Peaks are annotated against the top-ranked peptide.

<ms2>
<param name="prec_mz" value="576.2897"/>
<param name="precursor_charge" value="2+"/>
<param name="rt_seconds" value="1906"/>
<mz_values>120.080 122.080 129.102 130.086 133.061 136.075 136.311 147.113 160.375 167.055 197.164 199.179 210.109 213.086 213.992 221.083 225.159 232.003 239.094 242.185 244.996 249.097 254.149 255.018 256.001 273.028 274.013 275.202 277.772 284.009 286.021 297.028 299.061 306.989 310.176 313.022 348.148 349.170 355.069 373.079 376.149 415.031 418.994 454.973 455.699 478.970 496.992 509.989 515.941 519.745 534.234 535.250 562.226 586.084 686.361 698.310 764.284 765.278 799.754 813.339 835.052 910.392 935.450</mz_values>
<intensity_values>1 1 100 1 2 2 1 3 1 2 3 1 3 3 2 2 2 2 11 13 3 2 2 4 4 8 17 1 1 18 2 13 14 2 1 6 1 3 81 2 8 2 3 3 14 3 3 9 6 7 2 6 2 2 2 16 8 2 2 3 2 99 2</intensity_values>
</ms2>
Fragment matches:
- y1 +K, 147.113
- y3 +SD, 349.170
- y4 +W, 535.250
- y5 +Y, 698.310
- y6 +D, 813.339
- y7 +P, 910.392
- y7++, 455.699
- y8++ +K, 519.745
- b2 +LK, 242.185
- y1-H2O, 129.102
- y1-NH3, 130.086
- b2-NH3, 225.159
- internal PDY, 376.149
- internal PDYW, 562.226
- internal PDYWSD, 764.284
- imm. Y, 136.075
Top hit: LKPDYWSDK (very high)
Modifications: none
Chemical formula: C54H78N12O16
Calculated monoisotopic mass: 1150.5659 Da
Matched intensity: 53%
Source protein: MAX gene-associated protein (MGA, Q8IWI9)
Taxon: Homo sapiens
Precursor neutral mass: 1150.565 Da

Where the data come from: The biological material was derived from Homo sapiens. Cleavage enzyme: trypsin. Method used for fragmentation: HCD.